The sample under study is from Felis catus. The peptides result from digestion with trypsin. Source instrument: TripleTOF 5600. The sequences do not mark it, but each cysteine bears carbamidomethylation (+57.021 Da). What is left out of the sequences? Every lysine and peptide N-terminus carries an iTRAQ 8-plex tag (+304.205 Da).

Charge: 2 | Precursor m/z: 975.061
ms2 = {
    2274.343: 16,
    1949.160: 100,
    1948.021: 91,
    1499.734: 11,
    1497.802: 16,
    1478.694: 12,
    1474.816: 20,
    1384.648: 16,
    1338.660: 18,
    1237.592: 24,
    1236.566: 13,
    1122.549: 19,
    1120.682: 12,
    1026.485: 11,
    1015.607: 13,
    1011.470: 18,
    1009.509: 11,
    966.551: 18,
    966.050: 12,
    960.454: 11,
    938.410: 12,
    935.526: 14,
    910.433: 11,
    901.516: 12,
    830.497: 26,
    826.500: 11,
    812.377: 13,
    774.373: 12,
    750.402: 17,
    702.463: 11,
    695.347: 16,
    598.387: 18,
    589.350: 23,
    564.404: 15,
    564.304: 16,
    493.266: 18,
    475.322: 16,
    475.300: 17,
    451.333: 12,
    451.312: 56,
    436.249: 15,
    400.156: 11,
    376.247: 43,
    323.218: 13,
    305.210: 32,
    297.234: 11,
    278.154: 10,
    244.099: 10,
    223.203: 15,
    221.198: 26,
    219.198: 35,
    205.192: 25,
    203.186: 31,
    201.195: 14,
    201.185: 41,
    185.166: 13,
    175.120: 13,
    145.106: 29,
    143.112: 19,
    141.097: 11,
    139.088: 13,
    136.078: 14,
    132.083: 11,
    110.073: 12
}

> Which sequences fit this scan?
1. AVNLQALSSYFK, probability 99%

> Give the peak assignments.
immonium Y = 136.078 | whole tag = 305.210 | b1 = 376.247 | y1 = 451.312 | b2 = 475.322 | b3 = 589.350 | y2 = 598.387 | b5 = 830.497 | y5 = 935.526 | precursor-H2O^2 = 966.050 | precursor-NH3^2 = 966.551 | y10 = 1474.816

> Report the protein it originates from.
Promyelocytic leukemia (PML, A0ABI7YN18), residues 834 to 845 (shared; other genes: 1).

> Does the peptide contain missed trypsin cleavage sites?
Missed sites: 0.

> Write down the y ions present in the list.
y1, y2, y5 and y10.